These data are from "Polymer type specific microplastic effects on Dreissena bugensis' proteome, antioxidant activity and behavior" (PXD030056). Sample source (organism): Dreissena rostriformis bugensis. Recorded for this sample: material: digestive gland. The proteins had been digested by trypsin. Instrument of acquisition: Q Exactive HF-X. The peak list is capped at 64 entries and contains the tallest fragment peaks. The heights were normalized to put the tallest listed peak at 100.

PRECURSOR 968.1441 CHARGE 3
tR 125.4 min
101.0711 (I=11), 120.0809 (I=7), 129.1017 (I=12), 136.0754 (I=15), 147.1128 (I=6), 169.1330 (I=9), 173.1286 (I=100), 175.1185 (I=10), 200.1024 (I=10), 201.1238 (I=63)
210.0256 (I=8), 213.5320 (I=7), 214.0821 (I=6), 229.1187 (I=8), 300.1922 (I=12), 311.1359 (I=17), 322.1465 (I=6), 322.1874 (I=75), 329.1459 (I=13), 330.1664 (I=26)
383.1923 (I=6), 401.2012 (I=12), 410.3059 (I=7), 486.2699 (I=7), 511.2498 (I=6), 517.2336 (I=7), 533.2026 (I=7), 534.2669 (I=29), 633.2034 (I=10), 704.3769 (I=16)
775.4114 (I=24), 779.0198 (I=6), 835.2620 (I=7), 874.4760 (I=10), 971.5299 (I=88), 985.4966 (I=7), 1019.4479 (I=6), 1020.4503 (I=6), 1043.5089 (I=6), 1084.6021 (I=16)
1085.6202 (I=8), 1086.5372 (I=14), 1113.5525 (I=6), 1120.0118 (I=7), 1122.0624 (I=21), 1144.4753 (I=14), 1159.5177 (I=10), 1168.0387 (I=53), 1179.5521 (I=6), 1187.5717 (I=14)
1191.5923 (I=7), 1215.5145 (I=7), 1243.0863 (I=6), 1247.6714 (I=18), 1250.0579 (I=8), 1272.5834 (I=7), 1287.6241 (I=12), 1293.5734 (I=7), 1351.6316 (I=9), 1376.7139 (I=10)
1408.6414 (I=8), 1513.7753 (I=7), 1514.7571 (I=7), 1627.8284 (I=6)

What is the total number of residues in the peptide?
A total of 26 residues.

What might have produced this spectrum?
TVEAQMASDQTLNHEYLPVAGLPDFR
Probability correct: 99%
Other contenders: none close

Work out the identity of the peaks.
[(175.1185, "y1"), (322.1874, "y2"), (534.2669, "y4"), (704.3769, "y6"), (775.4114, "y7"), (874.4760, "y8"), (971.5299, "y9"), (486.2699, "y9(2+)"), (1084.6021, "y10"), (1247.6714, "y11"), (1376.7139, "y12"), (1513.7753, "y13"), (1627.8284, "y14"), (985.4966, "y17(2+)"), (1086.5372, "y19(2+)"), (1122.0624, "y20(2+)"), (1187.5717, "y21(2+)"), (1351.6316, "y24(2+)"), (201.1238, "b2"), (330.1664, "b3"), (401.2012, "b4"), (517.2336, "y4-NH3"), (1113.5525, "y20-NH3(2+)"), (1243.0863, "y22-NH3(2+)"), (383.1923, "b4-H2O"), (511.2498, "b5-H2O"), (1144.4753, "b11-H2O"), (1120.0118, "b21-NH3(2+)"), (173.1286, "a2"), (200.1024, "int(AQ)"), (229.1187, "int(VE)"), (311.1359, "int(EAQ-H2O)"), (329.1459, "int(EAQ)"), (101.0711, "Q immonium"), (120.0809, "F immonium"), (136.0754, "Y immonium")]